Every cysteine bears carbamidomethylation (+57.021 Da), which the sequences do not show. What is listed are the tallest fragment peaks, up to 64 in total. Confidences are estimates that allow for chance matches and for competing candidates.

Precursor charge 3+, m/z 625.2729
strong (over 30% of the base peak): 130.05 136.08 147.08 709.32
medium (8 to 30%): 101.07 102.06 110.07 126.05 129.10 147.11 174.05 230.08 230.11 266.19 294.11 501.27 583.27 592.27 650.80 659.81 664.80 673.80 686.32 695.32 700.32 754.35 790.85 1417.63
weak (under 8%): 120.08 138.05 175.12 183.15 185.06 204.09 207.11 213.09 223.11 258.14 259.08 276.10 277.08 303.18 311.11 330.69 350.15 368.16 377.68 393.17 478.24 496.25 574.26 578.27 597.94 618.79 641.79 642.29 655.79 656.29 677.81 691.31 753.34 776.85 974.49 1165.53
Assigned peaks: Imm-Q (101.07); a1 (102.06); Imm-H (110.07); y1-NH3 (130.05); Imm-Y (136.08); y1 (147.08); b2-H2O (213.09); y2-CH4SO (230.11); y2-H2O (276.10); y2-NH3 (277.08); y2 (294.11); int(YM[Oxidation]) (311.11); b3-H2O (350.15); b3 (368.16); y3-CH4SO (393.17); b4-H2O (478.24); b4 (496.25); b10-H2O^2 (583.27); b10^2 (592.27); b11-H2O^2 (664.80); b11^2 (673.80); b12-H2O^2 (700.32); b12^2 (709.32); b13^2 (790.85); b10-H2O (1165.53); b12 (1417.63)
Best match: ETHKPLGDW[Dioxidation]SYAYM[Oxidation]Q
Assignment confidence: more likely than not, 80%
Could also be: -

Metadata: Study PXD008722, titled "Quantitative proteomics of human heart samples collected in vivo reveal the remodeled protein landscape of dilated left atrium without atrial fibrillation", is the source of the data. Source organism: Homo sapiens. Experimental condition: material: right atrium biopsy; clinical group: mitral valve regurgitation; fraction: 8. Enzymatic digestion was performed using trypsin. MS instrument: Q Exactive | fragmentation: HCD.